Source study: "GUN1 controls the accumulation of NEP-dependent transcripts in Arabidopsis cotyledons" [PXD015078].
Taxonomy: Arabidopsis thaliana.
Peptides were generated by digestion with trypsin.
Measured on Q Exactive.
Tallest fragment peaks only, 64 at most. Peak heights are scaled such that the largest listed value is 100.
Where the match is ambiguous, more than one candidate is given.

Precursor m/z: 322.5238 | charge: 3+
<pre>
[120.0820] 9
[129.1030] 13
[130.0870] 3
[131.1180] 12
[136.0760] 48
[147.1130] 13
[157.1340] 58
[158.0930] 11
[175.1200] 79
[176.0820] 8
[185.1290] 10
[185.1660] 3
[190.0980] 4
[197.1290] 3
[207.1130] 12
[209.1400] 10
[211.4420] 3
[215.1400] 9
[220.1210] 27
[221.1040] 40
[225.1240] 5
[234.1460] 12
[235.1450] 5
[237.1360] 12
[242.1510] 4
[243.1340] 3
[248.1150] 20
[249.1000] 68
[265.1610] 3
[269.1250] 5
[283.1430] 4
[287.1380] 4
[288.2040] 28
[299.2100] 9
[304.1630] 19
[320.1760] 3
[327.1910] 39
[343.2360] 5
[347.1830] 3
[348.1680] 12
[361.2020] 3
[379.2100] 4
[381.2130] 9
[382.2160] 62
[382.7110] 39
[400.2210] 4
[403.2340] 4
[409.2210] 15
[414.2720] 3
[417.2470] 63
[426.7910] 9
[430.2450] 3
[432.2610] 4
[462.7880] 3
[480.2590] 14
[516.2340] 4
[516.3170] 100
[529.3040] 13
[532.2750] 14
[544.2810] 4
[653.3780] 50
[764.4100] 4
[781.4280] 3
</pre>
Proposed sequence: ALQHVLER
ID confidence: 0.99
Modifications: none
Formula: C42H72N14O12
Theoretical neutral mass: 964.5454 Da
Mass error: +4.3 ppm
Cleavages seen: 6 of 7
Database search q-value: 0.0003
Protein match: AT3g23700/MYM9_3 (SRRP1, Q9LK47)
Location: 383-390
Organism: Arabidopsis thaliana
Residues the ladder does not order: A1-L2
Labelled peaks: 175.1200 [y1], 304.1630 [y2], 417.2470 [y3], 516.3170 [y4], 653.3780 [y5], 327.1910 [y5^2], 781.4280 [y6], 185.1290 [b2], 158.0930 [y1-17], 287.1380 [y2-17], 400.2210 [y3-17], 764.4100 [y6-17], 382.2160 [y6-18^2], 382.7110 [y6-17^2], 157.1340 [a2], 209.1400 [internal HV-28], 215.1400 [internal LE-28], 225.1240 [internal LE-18], 237.1360 [internal HV], 242.1510 [internal LQ], 243.1340 [internal LE], 379.2100 [internal LQH]